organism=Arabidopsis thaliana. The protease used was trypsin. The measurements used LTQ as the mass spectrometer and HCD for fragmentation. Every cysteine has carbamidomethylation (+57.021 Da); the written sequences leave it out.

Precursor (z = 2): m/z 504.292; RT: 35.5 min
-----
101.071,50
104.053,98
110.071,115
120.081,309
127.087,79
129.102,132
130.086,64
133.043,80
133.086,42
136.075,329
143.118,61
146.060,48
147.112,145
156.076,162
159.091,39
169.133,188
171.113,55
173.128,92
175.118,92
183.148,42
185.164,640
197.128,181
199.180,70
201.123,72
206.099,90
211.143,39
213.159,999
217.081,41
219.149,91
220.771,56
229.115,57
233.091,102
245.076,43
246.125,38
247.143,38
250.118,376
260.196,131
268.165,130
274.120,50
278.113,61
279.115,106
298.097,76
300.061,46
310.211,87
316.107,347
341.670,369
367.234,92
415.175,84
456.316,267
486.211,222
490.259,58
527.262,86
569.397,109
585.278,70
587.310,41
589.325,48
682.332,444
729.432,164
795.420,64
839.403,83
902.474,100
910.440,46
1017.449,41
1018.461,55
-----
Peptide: VLIPVAVCH
Conf.: firm
Modifications: only the fixed ones
Monoisotopic mass: 1006.5634 Da
Matched intensity: 54%
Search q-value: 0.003
Measured neutral mass: 1006.569 Da
Order not fixed by the main ion series: V1-L2
Peaks accounted for: 213.16 b(2), 185.16 a(2), 682.33 y(6), 341.67 y(6)^2+, 316.11 y(2), 486.21 y(4), 169.13 PV-CO internal, 197.13 PV internal, 156.08 y(1), 268.17 PVA internal, 110.07 imm H, 367.23 PVAV internal, 310.21 IPV internal, 527.26 PVAVC internal, 415.18 y(3), 133.04 imm C(cam), 298.10 y(2)-H2O, 585.28 y(5), 795.42 y(7), 143.12 VA-CO internal, 171.11 VA internal, 183.15 IP-CO internal, 211.14 IP internal